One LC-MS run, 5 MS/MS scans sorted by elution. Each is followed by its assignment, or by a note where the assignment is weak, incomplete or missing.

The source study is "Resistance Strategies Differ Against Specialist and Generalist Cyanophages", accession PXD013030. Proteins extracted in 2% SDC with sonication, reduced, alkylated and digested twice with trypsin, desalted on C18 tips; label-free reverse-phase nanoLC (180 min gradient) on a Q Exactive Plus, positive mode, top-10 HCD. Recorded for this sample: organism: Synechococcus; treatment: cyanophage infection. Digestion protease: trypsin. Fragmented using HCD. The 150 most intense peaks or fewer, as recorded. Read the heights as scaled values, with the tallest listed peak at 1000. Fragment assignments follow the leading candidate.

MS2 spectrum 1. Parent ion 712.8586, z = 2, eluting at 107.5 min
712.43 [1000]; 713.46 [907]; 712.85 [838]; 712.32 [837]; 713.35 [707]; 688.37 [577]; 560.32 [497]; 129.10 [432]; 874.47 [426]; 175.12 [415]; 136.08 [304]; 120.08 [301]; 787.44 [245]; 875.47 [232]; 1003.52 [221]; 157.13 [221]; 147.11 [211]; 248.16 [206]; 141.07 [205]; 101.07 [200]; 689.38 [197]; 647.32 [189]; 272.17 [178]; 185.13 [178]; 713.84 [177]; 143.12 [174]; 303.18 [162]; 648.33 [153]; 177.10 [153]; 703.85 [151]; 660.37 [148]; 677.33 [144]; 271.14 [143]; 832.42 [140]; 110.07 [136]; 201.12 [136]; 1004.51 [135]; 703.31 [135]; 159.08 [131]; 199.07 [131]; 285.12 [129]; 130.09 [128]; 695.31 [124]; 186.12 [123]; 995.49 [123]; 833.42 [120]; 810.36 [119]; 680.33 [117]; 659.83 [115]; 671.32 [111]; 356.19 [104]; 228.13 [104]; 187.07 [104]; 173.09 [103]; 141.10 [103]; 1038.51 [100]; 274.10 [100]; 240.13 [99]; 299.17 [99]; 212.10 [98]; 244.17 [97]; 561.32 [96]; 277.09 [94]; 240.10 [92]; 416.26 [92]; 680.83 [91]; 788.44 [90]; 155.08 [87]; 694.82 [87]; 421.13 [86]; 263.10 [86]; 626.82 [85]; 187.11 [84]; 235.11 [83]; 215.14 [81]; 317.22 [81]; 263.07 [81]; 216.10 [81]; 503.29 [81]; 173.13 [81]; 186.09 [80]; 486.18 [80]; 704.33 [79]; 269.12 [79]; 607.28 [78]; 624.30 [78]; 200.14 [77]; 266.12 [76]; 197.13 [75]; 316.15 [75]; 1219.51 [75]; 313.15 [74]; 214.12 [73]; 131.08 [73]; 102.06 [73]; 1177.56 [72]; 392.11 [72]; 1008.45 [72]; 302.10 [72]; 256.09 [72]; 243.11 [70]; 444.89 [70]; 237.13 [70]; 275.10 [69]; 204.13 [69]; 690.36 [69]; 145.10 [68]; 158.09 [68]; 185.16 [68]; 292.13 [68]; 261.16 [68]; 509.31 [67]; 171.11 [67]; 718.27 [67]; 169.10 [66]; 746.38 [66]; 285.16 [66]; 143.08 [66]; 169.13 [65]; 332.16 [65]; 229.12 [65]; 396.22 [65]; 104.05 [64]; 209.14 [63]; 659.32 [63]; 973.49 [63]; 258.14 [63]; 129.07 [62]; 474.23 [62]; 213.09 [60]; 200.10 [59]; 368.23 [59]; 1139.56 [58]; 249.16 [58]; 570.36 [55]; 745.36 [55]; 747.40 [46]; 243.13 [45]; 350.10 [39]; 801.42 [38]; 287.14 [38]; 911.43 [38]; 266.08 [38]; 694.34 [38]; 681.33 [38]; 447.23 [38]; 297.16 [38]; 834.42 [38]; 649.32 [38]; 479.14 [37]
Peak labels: 120.08 [immonium F]; 129.10 [y1-H2O]; 130.09 [y1-NH3]; 145.10 [a2]; 147.11 [y1]; 155.08 [b2-H2O]; 173.09 [b2]; 212.10 [b3-H2O]; 248.16 [y2]; 249.16 [y2 13C]; 299.17 [b6-H2O²⁺]; 313.15 [b4-H2O]; 607.28 [y5-NH3]; 624.30 [y5]; 626.82 [y10²⁺]; 703.85 [precursor-H2O²⁺]; 801.42 [b7]; 995.49 [y7]; 1177.56 [b10]
Candidate peptides:
* ATGTVK[Carbamidomethyl]WFNDTK | 75%

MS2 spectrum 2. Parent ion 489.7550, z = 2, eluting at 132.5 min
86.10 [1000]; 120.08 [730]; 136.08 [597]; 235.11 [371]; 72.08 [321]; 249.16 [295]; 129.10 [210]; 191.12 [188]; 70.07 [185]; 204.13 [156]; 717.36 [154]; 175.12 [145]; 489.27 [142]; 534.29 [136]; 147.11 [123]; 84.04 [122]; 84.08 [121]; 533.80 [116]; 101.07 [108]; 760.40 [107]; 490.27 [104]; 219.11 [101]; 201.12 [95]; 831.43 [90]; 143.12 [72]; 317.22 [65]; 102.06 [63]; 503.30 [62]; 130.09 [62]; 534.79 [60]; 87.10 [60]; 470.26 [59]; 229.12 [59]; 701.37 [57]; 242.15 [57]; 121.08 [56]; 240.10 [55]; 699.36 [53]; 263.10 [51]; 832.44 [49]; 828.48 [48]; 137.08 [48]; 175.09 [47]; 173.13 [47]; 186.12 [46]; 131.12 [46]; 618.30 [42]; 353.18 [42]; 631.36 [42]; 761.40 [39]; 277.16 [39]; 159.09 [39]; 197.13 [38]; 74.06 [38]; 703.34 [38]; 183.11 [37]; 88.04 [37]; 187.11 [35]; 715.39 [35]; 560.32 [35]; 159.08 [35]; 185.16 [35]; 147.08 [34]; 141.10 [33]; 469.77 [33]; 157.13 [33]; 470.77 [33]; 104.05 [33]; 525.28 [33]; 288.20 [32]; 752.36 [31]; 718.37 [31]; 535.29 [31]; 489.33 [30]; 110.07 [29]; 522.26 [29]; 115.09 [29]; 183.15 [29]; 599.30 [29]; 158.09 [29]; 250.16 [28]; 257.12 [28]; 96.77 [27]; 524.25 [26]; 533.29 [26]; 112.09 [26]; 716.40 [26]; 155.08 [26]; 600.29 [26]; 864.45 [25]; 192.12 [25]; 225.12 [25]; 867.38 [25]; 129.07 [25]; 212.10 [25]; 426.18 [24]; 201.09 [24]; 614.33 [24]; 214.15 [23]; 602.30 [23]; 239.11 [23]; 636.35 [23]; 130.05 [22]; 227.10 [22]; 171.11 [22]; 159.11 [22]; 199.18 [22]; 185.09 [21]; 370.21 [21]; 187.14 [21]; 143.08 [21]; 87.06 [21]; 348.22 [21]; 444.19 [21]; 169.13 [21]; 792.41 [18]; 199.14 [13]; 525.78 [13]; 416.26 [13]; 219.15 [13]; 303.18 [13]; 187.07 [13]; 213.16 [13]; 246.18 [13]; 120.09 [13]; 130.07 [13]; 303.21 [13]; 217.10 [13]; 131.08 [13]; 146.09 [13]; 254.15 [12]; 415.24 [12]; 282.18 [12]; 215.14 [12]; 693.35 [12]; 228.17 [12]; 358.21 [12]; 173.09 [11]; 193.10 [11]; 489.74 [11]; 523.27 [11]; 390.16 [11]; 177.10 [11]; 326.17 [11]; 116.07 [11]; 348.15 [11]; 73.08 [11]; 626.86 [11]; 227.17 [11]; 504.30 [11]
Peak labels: 84.04 [immonium E-H2O]; 84.08 [immonium K-NH3]; 86.10 [immonium L/I]; 87.10 [immonium L/I 13C]; 101.07 [immonium Q]; 102.06 [immonium E]; 120.08 [immonium F]; 121.08 [immonium F 13C]; 129.10 [y1-H2O]; 130.09 [y1-NH3]; 147.11 [y1]; 159.09 [immonium W]; 186.12 [y2-H2O]; 187.11 [y2-NH3]; 191.12 [a2]; 192.12 [a2 13C]; 204.13 [y2]; 219.11 [b2]; 317.22 [y3]; 348.15 [b3]; 426.18 [EQW-H2O internal]; 444.19 [EQW internal]; 503.30 [y4]; 614.33 [y5-NH3]; 631.36 [y5]; 760.40 [y6]; 761.40 [y6 13C]; 831.43 [y7]; 832.44 [y7 13C]
Candidate peptides:
* FAEQWLGK | 98%
Calculated mass: 977.4971 Da; Precursor error: -1.7 ppm; Bonds covered: 7 of 7; Specificity: one end was not made by the enzyme; Residues whose order the peaks leave open: none

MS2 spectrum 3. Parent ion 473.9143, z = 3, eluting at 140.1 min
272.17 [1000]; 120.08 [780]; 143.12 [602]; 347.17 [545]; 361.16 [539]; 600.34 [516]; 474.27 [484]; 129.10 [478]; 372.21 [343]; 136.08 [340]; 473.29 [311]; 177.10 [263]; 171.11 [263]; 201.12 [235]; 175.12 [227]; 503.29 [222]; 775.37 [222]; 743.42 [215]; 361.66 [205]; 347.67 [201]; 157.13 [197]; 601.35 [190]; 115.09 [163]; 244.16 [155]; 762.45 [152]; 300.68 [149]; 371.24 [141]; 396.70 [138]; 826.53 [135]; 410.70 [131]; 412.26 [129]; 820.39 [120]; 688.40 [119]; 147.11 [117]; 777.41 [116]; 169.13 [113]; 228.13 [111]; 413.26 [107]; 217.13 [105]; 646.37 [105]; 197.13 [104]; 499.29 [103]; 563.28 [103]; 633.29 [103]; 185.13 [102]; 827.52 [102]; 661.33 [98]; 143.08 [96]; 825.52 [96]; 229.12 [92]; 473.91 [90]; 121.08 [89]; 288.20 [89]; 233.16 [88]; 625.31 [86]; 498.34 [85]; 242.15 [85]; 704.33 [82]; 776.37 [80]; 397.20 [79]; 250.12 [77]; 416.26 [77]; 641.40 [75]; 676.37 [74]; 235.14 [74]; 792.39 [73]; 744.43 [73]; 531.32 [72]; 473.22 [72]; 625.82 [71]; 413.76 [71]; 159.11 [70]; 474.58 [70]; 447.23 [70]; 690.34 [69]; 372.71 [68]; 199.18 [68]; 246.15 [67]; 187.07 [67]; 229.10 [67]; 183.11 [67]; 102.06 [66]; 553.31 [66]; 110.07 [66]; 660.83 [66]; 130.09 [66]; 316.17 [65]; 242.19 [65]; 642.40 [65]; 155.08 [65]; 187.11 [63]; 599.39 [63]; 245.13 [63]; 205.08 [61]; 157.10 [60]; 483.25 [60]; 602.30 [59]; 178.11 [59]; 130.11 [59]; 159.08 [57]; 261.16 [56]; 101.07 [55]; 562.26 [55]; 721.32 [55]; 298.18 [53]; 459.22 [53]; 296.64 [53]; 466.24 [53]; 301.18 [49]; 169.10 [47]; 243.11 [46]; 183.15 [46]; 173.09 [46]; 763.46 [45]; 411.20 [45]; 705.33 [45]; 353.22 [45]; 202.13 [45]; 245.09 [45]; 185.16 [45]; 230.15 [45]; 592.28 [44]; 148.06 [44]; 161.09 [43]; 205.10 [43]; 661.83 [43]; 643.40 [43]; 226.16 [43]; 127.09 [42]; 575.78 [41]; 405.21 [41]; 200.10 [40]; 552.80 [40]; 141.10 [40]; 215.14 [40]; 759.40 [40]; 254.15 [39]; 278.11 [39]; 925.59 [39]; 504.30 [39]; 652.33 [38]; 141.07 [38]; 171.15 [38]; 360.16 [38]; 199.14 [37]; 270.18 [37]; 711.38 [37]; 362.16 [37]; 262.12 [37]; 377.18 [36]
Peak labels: 143.12 [a2]; 171.11 [b2]; 175.12 [y1]; 242.19 [a3]; 246.15 [y2]; 270.18 [b3]; 300.68 [y6²⁺]; 301.18 [y6²⁺ 13C]; 416.26 [y4]; 473.91 [precursor³⁺]; 503.29 [y5]; 504.30 [y5 13C]; 575.78 [y11²⁺]; 600.34 [y6]; 601.35 [y6 13C]; 625.31 [y12²⁺]; 625.82 [y12²⁺ 13C]; 652.33 [y13-NH3²⁺]; 660.83 [y13²⁺]; 661.33 [y13²⁺ 13C]; 661.83 [y13²⁺ 13C2]; 721.32 [b7]; 792.39 [a8]; 820.39 [b8]
Candidate peptides:
* VAVGINEVPSGLAR, carrying a calcium ion in place of two protons (+37.947 Da) at an undetermined site | 90%

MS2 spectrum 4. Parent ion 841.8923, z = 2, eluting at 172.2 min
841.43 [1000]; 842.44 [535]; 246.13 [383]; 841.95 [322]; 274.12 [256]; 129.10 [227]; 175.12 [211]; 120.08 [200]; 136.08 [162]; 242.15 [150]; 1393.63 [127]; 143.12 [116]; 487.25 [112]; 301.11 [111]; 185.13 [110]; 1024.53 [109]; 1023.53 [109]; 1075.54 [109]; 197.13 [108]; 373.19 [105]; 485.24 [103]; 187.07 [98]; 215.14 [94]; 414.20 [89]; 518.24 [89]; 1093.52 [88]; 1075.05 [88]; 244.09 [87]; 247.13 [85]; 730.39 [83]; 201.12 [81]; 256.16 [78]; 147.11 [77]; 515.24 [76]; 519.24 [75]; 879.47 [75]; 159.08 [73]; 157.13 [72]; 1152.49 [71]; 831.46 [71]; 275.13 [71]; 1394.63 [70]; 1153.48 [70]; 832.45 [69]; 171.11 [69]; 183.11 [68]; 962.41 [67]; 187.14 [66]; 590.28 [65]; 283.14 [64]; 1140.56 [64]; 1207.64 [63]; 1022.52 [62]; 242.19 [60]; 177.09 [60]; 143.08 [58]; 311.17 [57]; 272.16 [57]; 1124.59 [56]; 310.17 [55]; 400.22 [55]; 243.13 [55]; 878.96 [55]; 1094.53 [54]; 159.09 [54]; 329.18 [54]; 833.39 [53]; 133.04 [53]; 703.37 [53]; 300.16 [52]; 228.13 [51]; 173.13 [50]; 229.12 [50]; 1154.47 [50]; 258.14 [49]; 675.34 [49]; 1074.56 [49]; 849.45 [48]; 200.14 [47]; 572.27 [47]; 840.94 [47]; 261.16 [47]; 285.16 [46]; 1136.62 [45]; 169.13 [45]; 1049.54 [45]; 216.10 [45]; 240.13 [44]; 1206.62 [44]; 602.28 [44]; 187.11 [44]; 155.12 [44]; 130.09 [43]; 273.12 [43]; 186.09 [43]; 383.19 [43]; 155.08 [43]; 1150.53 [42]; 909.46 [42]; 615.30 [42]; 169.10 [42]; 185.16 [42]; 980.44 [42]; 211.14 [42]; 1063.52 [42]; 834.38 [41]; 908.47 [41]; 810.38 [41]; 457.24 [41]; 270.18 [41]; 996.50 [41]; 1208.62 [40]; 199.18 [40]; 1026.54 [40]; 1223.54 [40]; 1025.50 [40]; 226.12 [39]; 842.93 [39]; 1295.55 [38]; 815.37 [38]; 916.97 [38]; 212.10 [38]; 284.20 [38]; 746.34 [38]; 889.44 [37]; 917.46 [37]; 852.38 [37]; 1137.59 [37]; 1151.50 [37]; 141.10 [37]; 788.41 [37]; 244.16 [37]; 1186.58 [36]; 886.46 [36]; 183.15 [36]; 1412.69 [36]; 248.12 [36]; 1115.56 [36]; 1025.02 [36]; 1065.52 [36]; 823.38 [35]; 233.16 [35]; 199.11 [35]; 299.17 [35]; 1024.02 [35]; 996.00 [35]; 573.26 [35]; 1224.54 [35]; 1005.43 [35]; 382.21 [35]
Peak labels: 120.08 [immonium F]; 143.08 [b2]; 159.08 [y2-H2O]; 177.09 [y2]; 228.13 [IGG internal]; 240.13 [AVS-H2O internal]; 242.15 [b3]; 244.09 [GGE internal]; 258.14 [AVS internal]; 272.16 [y3-H2O]; 285.16 [IGGG internal]; 300.16 [GEL internal]; 301.11 [GGGE internal]; 311.17 [b4-H2O]; 329.18 [b4]; 382.21 [b5-H2O]; 400.22 [b5]; 487.25 [a6]; 515.24 [b6]; 572.27 [y7-H2O]; 590.28 [y7]; 602.28 [b7]; 703.37 [y8]; 746.34 [b9]; 833.39 [precursor-NH3²⁺]; 962.41 [b11-H2O]; 980.44 [b11]; 1063.52 [y12-H2O]; 1065.52 [a12]; 1093.52 [b12]; 1094.53 [b12 13C]; 1150.53 [b13]; 1393.63 [b16]; 1394.63 [b16 13C]
Candidate peptides:
* AAVSADSSGSFIGGGELAS | 99%
Calculated mass: 1681.7795 Da; Precursor error: -5.6 ppm; Bonds covered: 12 of 18; Specificity: one end was not made by the enzyme; Residues whose order the peaks leave open: S8-G9, S10-F11, G14-E16, A18-S19

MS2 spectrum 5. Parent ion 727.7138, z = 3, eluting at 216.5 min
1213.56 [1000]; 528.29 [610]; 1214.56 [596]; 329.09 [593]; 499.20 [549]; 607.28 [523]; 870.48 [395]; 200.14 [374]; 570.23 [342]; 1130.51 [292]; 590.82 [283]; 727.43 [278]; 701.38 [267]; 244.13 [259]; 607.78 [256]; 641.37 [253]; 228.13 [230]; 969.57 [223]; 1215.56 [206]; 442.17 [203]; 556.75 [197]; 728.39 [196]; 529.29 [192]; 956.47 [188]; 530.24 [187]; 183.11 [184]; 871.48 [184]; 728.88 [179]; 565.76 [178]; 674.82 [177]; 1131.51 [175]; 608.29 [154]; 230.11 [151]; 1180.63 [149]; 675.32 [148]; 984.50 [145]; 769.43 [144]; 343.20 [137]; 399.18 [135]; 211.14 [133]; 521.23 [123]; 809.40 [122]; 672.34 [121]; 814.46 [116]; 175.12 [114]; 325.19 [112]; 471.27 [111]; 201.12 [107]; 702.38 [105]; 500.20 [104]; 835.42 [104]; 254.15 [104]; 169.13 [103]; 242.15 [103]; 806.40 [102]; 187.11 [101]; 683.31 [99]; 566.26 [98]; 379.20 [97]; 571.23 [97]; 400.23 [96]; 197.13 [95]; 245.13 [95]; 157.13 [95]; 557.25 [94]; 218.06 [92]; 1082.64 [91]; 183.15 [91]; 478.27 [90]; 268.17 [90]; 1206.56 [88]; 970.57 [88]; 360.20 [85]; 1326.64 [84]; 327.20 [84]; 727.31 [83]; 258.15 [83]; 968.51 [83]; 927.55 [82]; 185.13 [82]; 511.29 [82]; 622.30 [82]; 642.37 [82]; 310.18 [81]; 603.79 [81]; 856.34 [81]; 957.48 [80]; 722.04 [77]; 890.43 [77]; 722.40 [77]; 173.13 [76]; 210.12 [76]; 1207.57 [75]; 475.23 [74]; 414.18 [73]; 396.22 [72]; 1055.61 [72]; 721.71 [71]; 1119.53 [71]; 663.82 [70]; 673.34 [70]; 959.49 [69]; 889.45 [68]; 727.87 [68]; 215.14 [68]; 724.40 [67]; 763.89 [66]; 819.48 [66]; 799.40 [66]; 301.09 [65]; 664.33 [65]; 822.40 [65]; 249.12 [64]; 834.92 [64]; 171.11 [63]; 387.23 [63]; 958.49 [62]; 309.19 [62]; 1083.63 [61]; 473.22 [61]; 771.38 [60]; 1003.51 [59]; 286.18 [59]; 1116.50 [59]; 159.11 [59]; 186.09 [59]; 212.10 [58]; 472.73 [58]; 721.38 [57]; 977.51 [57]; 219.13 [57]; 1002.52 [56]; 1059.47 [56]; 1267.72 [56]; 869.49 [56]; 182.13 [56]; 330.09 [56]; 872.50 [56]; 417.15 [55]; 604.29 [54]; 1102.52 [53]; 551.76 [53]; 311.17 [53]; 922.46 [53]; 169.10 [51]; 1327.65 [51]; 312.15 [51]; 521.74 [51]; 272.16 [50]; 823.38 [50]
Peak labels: -
Candidate peptides: no peptide assigned